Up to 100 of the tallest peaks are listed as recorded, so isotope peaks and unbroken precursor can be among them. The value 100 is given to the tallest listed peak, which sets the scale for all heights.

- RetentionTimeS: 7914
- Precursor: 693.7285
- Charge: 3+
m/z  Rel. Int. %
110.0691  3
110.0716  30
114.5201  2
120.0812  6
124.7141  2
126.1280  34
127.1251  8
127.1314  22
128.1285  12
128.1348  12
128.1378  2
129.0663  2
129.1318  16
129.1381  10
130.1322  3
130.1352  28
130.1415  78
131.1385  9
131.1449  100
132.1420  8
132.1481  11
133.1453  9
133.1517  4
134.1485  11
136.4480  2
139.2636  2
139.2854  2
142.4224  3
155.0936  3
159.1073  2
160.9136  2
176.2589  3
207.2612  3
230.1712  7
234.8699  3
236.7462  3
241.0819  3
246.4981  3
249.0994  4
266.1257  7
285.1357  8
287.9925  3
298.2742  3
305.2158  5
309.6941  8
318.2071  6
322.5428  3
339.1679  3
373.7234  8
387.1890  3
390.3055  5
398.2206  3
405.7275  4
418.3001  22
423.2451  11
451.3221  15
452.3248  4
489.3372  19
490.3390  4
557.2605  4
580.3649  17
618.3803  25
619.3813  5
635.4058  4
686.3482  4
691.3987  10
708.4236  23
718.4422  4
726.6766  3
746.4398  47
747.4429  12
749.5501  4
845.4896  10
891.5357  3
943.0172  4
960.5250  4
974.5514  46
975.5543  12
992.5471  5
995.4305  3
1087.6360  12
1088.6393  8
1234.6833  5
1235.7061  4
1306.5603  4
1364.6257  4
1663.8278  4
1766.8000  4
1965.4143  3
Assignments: 451.3221 [y1 +K[TMTpro]], 580.3649 [y2 +E], 708.4236 [y3 +Q], 845.4896 [y4 +H], 423.2451 [y4(2+)], 992.5471 [y5 +F], 418.3001 [b1 +[TMTpro]-I], 489.3372 [b2 +A], 618.3803 [b3 +E], 746.4398 [b4 +Q], 974.5514 [b6 +VE], 1087.6360 [b7 +I], 691.3987 [y3-NH3], 390.3055 [a1], 718.4422 [a4], 266.1257 [internal HQ], 285.1357 [internal FH], 398.2206 [internal IFH], 110.0716 [imm. H], 120.0812 [imm. F], 305.2158 [intact tag], 126.1280 [reporter], 127.1251 [reporter], 127.1314 [reporter], 128.1285 [reporter], 128.1348 [reporter], 128.1378 [reporter], 129.1318 [reporter], 129.1381 [reporter], 130.1322 [reporter], 130.1352 [reporter], 130.1415 [reporter], 131.1385 [reporter], 131.1449 [reporter], 132.1420 [reporter], 132.1481 [reporter], 133.1453 [reporter], 133.1517 [reporter], 134.1485 [reporter], 452.3248 [y1 M+1], 490.3390 [b2 M+1], 619.3813 [b3 M+1], 747.4429 [b4 M+1], 975.5543 [b6 M+1], 1088.6393 [b7 M+1]
Shortlist:
  [TMTpro]-IAEQVEIFHQEK[TMTpro], 0.99
Molecular formula: C82[13C]14H153N19[15N]4O27
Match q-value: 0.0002
Organism: Mus musculus
Neutral mass: 2078.164 Da

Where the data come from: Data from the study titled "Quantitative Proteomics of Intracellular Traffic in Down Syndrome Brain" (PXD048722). Origin (species): Mus musculus. Conditions of this sample: strain: Ts65Dn x B6C3F1 offspring; material: cerebral cortex synaptic fraction; extract: Triton-insoluble synaptic fraction. Digestion: trypsin. The measurements were made on Orbitrap Fusion.